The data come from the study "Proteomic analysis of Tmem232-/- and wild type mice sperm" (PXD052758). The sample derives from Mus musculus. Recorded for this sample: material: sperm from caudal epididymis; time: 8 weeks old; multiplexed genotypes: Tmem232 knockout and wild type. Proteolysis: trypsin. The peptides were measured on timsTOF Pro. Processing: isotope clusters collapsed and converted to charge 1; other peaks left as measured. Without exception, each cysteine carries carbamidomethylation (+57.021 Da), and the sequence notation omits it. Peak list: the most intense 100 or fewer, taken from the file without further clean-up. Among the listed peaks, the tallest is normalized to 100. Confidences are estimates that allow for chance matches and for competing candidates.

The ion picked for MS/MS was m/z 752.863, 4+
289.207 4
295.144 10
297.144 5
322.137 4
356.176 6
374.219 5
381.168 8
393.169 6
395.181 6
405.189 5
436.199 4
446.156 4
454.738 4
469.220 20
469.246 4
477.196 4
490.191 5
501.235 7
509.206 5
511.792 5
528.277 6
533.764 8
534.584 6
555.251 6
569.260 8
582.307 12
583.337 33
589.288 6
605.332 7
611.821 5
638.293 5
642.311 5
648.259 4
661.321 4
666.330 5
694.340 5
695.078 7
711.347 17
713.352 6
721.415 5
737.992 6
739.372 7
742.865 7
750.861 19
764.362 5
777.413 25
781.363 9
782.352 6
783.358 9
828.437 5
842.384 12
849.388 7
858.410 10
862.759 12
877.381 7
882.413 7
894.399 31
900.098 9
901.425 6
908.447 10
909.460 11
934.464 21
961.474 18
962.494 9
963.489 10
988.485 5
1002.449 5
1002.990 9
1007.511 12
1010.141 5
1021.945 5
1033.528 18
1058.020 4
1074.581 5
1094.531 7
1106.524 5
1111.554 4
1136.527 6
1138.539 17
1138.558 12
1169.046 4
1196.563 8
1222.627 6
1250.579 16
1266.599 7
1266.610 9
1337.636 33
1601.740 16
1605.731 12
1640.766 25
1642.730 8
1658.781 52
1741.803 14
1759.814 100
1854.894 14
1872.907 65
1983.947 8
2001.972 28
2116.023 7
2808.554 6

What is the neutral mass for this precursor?
From (m/z − 1.00728) × 4 we get 3007.423 Da.

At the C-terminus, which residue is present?
Arginine, i.e. R.

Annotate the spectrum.
- y5, 583.337
- y7 +GH, 777.413
- y8 +M, 908.447
- y8^2, 454.738
- y10 +TE, 1138.539
- y11 +Q, 1266.599
- y12 +A, 1337.636
- y13^2 +Y, 750.861
- y14 +T, 1601.740
- y14^3, 534.584
- y15 +G, 1658.781
- y16 +T, 1759.814
- y17 +I, 1872.907
- y18 +E, 2001.972
- y19^2 +L, 1058.020
- b2 +FF, 295.144
- b7, 894.399
- b9 +LE, 1136.527
- y15-H2O, 1640.766
- y16-H2O, 1741.803
- y17-H2O, 1854.894
- y18-H2O, 1983.947
- y20-NH3^2, 1106.524
- b7-NH3, 877.381
- internal PAWN, 469.220
- internal PAWNL, 582.307
- internal PAWNLE, 711.347

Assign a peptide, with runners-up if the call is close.
FFMPAWNLEITGTYAQTEMGHGTHLR (near certain, 99%)

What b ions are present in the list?
b2, b7 and b9.